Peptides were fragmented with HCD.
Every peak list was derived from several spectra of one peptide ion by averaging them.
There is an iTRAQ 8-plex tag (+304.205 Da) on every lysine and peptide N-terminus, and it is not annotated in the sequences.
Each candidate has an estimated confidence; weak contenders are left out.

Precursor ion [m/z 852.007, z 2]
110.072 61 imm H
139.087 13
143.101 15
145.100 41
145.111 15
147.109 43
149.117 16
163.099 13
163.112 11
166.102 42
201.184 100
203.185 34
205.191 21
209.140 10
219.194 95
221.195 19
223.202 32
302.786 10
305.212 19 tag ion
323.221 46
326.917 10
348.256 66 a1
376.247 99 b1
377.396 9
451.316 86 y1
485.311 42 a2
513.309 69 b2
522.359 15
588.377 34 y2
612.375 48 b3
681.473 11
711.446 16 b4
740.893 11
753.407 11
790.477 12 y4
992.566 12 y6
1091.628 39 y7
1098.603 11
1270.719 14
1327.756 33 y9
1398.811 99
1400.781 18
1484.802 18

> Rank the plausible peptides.
AHVVTTTTHK [0.99]

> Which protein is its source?
Serine hydroxymethyltransferase (glyA, P0A825), residues 220 to 229.

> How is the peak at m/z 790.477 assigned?
m/z 790.477 is identified as y4, representing the last 4 residues (TTHK), charge 1+.

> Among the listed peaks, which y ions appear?
y1, y2, y4, y6, y7 and y9.

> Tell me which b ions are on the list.
b1, b2, b3 and b4.